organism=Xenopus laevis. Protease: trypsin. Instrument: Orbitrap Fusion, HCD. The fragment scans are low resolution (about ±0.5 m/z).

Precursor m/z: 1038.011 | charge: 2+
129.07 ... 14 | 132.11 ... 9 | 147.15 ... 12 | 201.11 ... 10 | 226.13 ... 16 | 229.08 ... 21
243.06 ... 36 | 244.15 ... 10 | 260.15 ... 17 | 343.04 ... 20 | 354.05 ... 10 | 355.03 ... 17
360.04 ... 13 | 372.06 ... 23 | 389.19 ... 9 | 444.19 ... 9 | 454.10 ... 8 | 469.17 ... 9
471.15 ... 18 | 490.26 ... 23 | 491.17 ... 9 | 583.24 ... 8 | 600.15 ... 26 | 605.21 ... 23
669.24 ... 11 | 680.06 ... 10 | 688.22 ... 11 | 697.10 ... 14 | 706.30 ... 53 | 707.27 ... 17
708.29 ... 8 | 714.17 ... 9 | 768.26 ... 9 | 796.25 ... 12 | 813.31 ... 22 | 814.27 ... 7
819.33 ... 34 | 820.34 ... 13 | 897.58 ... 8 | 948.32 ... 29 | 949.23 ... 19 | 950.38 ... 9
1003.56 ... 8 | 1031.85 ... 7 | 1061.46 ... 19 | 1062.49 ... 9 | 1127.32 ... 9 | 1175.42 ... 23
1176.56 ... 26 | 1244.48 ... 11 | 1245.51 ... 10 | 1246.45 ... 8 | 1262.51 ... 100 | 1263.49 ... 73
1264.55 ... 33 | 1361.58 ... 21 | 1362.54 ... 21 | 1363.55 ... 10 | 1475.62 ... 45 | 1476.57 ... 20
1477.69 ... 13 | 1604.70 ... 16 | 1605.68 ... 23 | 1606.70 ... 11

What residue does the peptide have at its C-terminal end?
Lysine, K.

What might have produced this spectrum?
VENQENVSNLEITDTELK
Probability: 99%

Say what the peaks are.
147.15 y1
260.15 y2
389.19 y3
490.26 y4
605.21 y5
706.30 y6
819.33 y7
948.32 y8
1061.46 y9
1175.42 y10
1262.51 y11
1361.58 y12
1475.62 y13
1604.70 y14
229.08 b2
343.04 b3
471.15 b4
600.15 b5
714.17 b6
813.31 b7
1127.32 b10
129.07 y1-H2O
243.06 y2-NH3
372.06 y3-NH3
688.22 y6-H2O
454.10 b4-NH3
583.24 b5-NH3
697.10 b6-NH3
796.25 b7-NH3
201.11 a2
491.17 y4 iso1
707.27 y6 iso1
814.27 b7 iso1
820.34 y7 iso1
949.23 y8 iso1
1062.49 y9 iso1
1263.49 y11 iso1
1362.54 y12 iso1
1476.57 y13 iso1

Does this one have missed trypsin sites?
None were missed.

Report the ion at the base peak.
Peak at m/z 1262.51, assigned y11: the last 11 residues (SNLEITDTELK), charge 1+.

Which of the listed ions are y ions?
y1, y2, y3, y4, y5, y6, y7, y8, y9, y10, y11, y12, y13 and y14.

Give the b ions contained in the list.
b2, b3, b4, b5, b6, b7 and b10.